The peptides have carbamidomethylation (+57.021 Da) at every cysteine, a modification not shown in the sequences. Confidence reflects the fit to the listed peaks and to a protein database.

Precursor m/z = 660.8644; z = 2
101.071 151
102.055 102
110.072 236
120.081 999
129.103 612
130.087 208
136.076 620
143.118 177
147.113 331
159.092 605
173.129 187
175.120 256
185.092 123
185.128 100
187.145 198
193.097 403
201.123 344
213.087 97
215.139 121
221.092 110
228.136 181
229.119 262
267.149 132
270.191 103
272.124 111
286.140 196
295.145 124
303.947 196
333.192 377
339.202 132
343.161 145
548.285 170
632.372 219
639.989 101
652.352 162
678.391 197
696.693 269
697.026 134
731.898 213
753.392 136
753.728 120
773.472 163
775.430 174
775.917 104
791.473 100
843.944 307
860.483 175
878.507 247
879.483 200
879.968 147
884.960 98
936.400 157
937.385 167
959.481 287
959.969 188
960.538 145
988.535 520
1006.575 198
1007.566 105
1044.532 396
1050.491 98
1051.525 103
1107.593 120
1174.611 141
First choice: LRGFWLSQWK (confidence 0.99)
Calculated mass: 1319.7139 Da | Precursor error: +0.3 ppm | Intensity explained: 34% | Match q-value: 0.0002 | Protein's organism: Mus musculus | Neutral mass: 1319.714 Da
Ions assigned: 101.07 (imm. Q); 120.08 (imm. F); 129.10 (y1-H2O); 130.09 (y1-NH3); 147.11 (y1); 159.09 (imm. W); 270.19 (b2); 333.19 (y2); 548.29 (y4); 652.35 (precursor-NH3^2); 860.48 (b7); 960.54 (a8); 988.54 (b8); 1051.53 (y8); 1174.61 (b9)

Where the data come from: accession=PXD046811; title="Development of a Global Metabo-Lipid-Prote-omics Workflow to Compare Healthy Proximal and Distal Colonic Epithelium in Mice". Organism of origin: Mus musculus. Sample details: genotype: wild type; health: healthy. Peptides were generated by digestion with trypsin. Which instrument and fragmentation? Q Exactive HF-X and HCD.